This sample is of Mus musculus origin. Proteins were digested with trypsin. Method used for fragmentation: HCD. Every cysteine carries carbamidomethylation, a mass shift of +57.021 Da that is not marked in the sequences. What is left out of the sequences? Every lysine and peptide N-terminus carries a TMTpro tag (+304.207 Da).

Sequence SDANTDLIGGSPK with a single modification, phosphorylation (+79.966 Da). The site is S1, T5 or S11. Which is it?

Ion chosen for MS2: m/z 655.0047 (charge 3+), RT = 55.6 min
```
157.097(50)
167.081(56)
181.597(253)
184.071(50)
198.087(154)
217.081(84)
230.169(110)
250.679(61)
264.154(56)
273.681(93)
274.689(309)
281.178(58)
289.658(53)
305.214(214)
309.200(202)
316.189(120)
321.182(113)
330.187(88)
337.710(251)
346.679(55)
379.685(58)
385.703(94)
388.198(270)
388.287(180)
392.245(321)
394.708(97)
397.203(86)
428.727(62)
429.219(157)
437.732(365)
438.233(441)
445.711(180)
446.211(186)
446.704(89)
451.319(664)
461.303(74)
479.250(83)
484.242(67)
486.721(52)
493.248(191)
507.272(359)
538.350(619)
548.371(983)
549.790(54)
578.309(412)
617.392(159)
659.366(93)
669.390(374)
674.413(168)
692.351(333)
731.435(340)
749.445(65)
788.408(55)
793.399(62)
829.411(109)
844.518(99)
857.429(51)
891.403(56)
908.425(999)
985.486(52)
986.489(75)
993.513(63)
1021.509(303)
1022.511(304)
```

Ion evidence (y5 at 829.411, b6 at 908.425 and b7 at 1021.509) fits S11, not T5. S11, not S1, is consistent with b2 at 507.272, b3 at 578.309 and b6 at 908.425. SDANTDLIGGS(ph)PK, with S11 as the site.

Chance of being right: 0.99
Interpreted peaks: {"217.081": "internal-TD", "274.689": "y2^2", "305.214": "tag ion", "309.200": "y3-H3PO4^2", "337.710": "y4-H3PO4^2", "392.245": "b1", "451.319": "y1", "507.272": "b2", "548.371": "y2", "578.309": "b3", "617.392": "y3-H3PO4", "674.413": "y4-H3PO4", "692.351": "b4", "731.435": "y5-H3PO4", "793.399": "b5", "829.411": "y5", "844.518": "y6-H3PO4", "891.403": "b6-NH3", "908.425": "b6", "993.513": "a7", "1021.509": "b7", "1022.511": "b7 13C"}